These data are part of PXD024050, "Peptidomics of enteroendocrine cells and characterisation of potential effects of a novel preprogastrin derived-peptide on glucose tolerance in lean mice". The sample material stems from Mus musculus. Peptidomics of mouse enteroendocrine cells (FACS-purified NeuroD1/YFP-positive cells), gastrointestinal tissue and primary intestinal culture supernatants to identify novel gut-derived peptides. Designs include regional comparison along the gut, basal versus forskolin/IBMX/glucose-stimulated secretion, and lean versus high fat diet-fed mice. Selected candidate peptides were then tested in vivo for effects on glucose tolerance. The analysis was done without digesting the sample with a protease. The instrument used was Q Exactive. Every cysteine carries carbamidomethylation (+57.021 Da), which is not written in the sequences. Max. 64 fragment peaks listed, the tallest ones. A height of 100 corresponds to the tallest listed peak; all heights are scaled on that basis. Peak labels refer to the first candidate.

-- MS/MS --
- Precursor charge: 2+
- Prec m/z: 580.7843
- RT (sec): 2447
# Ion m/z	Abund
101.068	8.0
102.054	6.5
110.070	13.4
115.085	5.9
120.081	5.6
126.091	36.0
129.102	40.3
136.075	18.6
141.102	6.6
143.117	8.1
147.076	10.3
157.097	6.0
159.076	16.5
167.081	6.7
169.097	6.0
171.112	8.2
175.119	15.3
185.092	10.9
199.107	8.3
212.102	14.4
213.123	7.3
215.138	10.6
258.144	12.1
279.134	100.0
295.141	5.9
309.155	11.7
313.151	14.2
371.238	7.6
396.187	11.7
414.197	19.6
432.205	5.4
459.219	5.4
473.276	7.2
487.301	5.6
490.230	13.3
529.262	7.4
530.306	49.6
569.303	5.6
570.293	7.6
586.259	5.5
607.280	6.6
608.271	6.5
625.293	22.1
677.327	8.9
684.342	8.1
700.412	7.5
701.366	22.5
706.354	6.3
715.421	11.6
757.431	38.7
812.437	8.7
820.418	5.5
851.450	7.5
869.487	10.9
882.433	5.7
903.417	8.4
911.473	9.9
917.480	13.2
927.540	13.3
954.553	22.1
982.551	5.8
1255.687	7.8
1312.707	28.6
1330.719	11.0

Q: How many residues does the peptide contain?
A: Residues: 11.

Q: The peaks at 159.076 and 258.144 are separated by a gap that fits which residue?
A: Subtraction gives 99.068, which matches the residue mass of valine (V) (99.068).

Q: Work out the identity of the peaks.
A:
y2: 279.13
y4: 490.23
y8: 903.42
b2: 159.08
b3: 258.14
b6: 570.29
b9: 882.43
int(PSQ-H2O): 295.14
int(PNP): 309.16
int(PSQ): 313.15
int(PSQT): 414.20
int(PSQTPN): 625.29
immonium Y: 136.08

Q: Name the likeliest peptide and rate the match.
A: TGVPSQTPNPY
Assignment confidence: 0.98
Runners-up: nothing close

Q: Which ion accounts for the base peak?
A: mz=279.134; ion=y2; description=the last 2 residues (PY), charge 1+